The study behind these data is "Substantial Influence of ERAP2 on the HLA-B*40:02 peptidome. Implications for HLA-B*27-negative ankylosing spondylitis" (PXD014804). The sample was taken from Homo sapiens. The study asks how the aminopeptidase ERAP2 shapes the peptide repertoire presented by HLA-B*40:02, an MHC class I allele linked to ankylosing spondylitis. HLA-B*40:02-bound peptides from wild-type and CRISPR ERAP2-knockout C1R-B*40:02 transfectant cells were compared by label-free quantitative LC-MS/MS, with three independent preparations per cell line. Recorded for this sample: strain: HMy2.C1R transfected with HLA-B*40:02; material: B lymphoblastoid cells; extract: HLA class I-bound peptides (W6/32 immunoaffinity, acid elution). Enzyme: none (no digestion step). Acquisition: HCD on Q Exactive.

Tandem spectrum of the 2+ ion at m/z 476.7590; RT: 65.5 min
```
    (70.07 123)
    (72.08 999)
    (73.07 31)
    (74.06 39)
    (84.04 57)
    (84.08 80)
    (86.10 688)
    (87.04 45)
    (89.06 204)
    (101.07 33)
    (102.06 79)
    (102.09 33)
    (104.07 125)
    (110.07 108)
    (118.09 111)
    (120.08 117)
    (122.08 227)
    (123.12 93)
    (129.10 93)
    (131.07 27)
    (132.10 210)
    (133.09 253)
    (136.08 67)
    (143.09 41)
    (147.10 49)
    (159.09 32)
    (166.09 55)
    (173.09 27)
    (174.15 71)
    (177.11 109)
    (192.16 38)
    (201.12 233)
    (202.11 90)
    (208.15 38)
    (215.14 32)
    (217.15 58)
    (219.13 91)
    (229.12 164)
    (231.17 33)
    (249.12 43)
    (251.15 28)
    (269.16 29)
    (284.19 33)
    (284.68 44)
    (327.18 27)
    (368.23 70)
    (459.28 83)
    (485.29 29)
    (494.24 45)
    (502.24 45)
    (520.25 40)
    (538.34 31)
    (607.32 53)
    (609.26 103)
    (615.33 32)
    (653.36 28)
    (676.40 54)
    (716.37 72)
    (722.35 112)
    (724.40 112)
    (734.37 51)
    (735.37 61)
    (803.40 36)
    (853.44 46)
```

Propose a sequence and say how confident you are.
- VEADGIHLV (confidence 99%)

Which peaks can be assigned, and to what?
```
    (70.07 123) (?)
    (72.08 999) (imm V)
    (73.07 31) (?)
    (74.06 39) (?)
    (84.04 57) (imm E-18)
    (84.08 80) (?)
    (86.10 688) (imm L/I)
    (87.04 45) (?)
    (89.06 204) (?)
    (101.07 33) (?)
    (102.06 79) (imm E)
    (102.09 33) (?)
    (104.07 125) (?)
    (110.07 108) (imm H)
    (118.09 111) (y1)
    (120.08 117) (?)
    (122.08 227) (?)
    (123.12 93) (?)
    (129.10 93) (?)
    (131.07 27) (?)
    (132.10 210) (?)
    (133.09 253) (?)
    (136.08 67) (?)
    (143.09 41) (?)
    (147.10 49) (?)
    (159.09 32) (?)
    (166.09 55) (?)
    (173.09 27) (?)
    (174.15 71) (?)
    (177.11 109) (?)
    (192.16 38) (?)
    (201.12 233) (a2)
    (202.11 90) (?)
    (208.15 38) (?)
    (215.14 32) (?)
    (217.15 58) (?)
    (219.13 91) (?)
    (229.12 164) (b2)
    (231.17 33) (y2)
    (249.12 43) (?)
    (251.15 28) (int. IH)
    (269.16 29) (?)
    (284.19 33) (?)
    (284.68 44) (?)
    (327.18 27) (?)
    (368.23 70) (y3)
    (459.28 83) (?)
    (485.29 29) (?)
    (494.24 45) (?)
    (502.24 45) (?)
    (520.25 40) (?)
    (538.34 31) (y5)
    (607.32 53) (?)
    (609.26 103) (?)
    (615.33 32) (?)
    (653.36 28) (y6)
    (676.40 54) (?)
    (716.37 72) (?)
    (722.35 112) (b7)
    (724.40 112) (y7)
    (734.37 51) (?)
    (735.37 61) (?)
    (803.40 36) (?)
    (853.44 46) (y8)
```